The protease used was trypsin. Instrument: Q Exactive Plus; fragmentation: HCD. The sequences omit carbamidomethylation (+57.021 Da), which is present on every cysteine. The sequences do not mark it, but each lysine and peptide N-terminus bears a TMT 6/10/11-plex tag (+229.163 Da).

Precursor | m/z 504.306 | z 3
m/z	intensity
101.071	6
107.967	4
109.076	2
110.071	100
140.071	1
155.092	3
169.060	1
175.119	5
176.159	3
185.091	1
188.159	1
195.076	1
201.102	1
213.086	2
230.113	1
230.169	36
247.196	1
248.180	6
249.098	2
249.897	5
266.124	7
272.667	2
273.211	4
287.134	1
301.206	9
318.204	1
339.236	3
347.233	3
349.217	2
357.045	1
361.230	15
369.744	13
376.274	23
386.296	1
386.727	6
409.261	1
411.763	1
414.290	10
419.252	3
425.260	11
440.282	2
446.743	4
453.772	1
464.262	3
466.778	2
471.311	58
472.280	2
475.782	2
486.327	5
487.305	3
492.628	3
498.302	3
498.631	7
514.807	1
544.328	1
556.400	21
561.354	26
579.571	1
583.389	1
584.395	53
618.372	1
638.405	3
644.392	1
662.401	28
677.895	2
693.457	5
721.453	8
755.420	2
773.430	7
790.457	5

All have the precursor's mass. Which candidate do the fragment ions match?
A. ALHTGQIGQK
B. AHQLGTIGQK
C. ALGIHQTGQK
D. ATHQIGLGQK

C; ALGIHQTGQK.

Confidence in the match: confident
Interpreted peaks: {"imm Q": 101.071, "imm H": 110.071, "QT internal": 230.113, "cleaved tag": 230.169, "HQ internal": 266.124, "y(3)-NH3^2": 272.667, "a(1)": 273.211, "QTG internal": 287.134, "b(1)": 301.206, "b(5)^2": 361.230, "y(1)": 376.274, "a(2)": 386.296, "y(5)-H2O^2": 386.727, "b(2)": 414.290, "b(6)^2": 425.260, "y(6)^2": 464.262, "b(7)-H2O^2": 466.778, "b(3)": 471.311, "b(7)^2": 475.782, "y(2)-NH3": 487.305, "prec-H2O^3": 498.302, "prec-NH3^3": 498.631, "y(3)-NH3": 544.328, "a(4)": 556.400, "y(3)": 561.354, "b(4)": 584.395, "y(4)-H2O": 644.392, "y(4)": 662.401, "a(5)": 693.457, "b(5)": 721.453, "y(5)-NH3": 773.430, "y(5)": 790.457}